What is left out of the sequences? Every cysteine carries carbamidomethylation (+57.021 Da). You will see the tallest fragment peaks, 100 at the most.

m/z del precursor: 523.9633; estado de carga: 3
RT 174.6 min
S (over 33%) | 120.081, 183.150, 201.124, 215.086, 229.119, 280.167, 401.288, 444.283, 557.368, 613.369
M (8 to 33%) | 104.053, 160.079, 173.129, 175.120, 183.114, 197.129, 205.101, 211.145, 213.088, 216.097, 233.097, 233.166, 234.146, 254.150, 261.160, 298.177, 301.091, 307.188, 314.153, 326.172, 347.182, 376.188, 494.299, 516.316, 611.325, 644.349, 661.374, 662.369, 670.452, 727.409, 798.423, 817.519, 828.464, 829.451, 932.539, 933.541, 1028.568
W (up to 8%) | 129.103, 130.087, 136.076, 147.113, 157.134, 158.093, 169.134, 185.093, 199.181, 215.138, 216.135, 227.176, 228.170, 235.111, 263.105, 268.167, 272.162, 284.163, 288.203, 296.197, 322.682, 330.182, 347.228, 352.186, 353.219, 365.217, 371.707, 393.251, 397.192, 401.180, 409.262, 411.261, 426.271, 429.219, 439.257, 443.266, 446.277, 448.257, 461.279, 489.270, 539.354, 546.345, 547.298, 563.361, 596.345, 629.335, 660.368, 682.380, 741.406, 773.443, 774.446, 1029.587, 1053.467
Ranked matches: {"MTVPISITNPDLLR": "99%"}
PTMs: none | Elemental formula: C69H120N18O21S | Calculated mass: 1568.8596 Da | Intensity explained: 33% | From protein: Acetyl-CoA carboxylase 2 (ACACB, O00763) | Species: Homo sapiens | Observed mass: 1568.868 Da
Fragment assignments: [(104.053, "imm(M)"), (158.093, "y1-NH3"), (175.120, "y1"), (205.101, "a2"), (215.086, "b2-H2O"), (233.097, "b2"), (280.167, "int. TVP-H2O"), (288.203, "y2"), (298.177, "int. TVP"), (307.188, "y5++"), (314.153, "b3-H2O"), (326.172, "int. PDL"), (401.288, "y3"), (411.261, "int. TVPI"), (429.219, "b4"), (439.257, "int. PDLL"), (516.316, "y4"), (596.345, "y5-NH3"), (611.325, "b6-H2O"), (613.369, "y5"), (629.335, "b6"), (727.409, "y6"), (828.464, "y7"), (1028.568, "y9")]

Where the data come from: Derived from Homo sapiens. Conditions of this sample: method: Q Exactive, LC-MS/MS. Proteolytic enzyme: trypsin. Fragmentation was carried out by HCD.